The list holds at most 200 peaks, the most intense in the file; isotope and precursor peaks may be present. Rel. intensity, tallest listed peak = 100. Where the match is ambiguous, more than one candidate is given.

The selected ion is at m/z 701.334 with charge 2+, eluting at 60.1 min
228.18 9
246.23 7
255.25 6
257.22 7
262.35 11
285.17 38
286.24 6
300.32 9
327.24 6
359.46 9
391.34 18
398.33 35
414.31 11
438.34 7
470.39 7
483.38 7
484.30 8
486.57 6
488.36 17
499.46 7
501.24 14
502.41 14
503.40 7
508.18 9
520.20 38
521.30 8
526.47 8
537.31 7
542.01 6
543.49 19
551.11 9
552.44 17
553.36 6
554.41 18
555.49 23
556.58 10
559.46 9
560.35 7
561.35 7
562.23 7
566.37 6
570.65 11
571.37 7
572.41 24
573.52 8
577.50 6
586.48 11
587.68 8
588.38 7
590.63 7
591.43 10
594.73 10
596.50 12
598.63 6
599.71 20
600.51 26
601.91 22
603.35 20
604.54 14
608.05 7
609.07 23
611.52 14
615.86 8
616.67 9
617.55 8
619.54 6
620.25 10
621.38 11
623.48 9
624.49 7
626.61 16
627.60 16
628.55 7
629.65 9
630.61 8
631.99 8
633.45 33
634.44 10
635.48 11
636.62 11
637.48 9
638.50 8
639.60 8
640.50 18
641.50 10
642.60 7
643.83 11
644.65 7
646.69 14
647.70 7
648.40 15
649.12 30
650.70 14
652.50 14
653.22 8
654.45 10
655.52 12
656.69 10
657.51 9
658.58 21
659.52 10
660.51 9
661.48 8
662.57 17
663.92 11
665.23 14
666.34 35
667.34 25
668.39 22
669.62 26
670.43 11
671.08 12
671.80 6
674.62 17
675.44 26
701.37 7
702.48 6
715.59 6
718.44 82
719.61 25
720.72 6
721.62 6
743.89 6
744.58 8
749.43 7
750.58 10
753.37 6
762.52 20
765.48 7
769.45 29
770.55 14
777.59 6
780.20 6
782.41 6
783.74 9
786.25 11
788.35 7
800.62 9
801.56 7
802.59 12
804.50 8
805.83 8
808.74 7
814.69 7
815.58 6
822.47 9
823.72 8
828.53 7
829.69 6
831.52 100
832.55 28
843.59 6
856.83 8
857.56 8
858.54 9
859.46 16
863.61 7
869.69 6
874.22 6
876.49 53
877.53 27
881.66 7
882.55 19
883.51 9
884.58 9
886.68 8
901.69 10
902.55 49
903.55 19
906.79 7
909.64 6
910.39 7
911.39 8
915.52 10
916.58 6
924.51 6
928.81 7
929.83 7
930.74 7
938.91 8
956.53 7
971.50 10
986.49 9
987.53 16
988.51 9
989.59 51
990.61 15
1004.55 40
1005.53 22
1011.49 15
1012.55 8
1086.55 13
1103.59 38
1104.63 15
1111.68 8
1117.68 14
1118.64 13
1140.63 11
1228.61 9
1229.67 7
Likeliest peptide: [+27.9949]-ANALQNELEESR
Confidence: highly likely
Molecular formula: C56H92N18O24; Monoisotopic mass: 1400.6532 Da; Intensity explained: 20%; Backbone bonds with an ion: 8 of 11; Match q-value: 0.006; Precursor neutral mass: 1400.653 Da; Residues whose order the peaks leave open: A1-A3, S11-R12
Identified fragments:
257.22  a3
262.35  y2
285.17  b3
391.34  y3
398.33  b4
520.20  y4
521.30  y4 M+1
526.47  b5
633.45  y5
634.44  y5 M+1
762.52  y6
769.45  b7
770.55  b7 M+1
859.46  y7-NH3
876.49  y7
877.53  y7 M+1
882.55  b8
883.51  b8 M+1
986.49  y8-H2O
987.53  y8-NH3
988.51  y8-NH3 M+1
1004.55  y8
1005.53  y8 M+1
1011.49  b9
1012.55  b9 M+1
1117.68  y9
1140.63  b10

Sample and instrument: In terms of species, the sample is from Drosophila melanogaster. The sample: material: brain (adult neurons); genotype: elavGS-driven polyPR (90-100 repeats) with GSTAP tag; treatment: bait: polyPR; extract: tandem affinity purification (GSTAP). enzyme=trypsin. The measurements used LTQ Orbitrap Velos as the mass spectrometer and CID for fragmentation. Fragment masses are of low resolution, good to about 0.5 m/z.